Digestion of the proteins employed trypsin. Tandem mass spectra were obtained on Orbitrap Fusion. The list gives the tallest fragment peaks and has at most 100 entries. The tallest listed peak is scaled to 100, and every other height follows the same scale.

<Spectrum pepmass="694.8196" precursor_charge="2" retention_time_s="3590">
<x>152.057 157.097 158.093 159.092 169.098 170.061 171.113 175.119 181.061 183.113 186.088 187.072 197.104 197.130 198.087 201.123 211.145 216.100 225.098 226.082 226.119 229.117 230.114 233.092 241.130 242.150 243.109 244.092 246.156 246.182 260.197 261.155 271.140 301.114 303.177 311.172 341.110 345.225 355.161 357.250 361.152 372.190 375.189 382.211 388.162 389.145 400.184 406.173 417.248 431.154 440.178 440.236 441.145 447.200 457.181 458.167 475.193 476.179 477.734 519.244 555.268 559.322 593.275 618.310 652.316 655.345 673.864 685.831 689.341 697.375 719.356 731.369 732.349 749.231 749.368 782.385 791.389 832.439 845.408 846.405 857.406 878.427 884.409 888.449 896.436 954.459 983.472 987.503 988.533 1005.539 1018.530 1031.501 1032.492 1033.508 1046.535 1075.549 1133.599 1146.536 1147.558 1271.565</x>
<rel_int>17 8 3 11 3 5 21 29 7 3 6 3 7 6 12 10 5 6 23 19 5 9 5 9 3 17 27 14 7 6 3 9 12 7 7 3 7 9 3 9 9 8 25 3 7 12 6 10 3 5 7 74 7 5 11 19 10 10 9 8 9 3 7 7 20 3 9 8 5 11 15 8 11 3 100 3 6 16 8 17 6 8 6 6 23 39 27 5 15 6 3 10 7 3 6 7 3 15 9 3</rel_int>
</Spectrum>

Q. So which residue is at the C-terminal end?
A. Arginine (R)

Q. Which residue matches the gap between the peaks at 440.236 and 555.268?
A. They sit 115.032 apart, and that matches aspartate (D) (residue mass 115.027).

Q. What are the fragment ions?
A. y1-17 158.093; y1 175.119; b2-18 225.098; b2-17 226.082; b2 243.109; y2 246.156; y3 303.177; y7^2+ 375.189; b3-18 388.162; b3-17 389.145; b3 406.173; y4 440.236; internal-PPDH 447.200; b4-18 475.193; b4-17 476.179; y5 555.268; y6 652.316; y7-17 732.349; y7 749.368; y8-18 878.427; y8 896.436; y9 983.472; y10 1146.536

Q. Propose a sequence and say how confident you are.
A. {"QNYSFPPDHGAR": 0.99}
Looks chimeric with: IGQGADQVDLQPC[+57.0215]GGTHVAR/3 at m/z 693.67, with b2 171.113; y3 345.225; y7 697.375; y8 857.406; b9 884.409; y9 954.459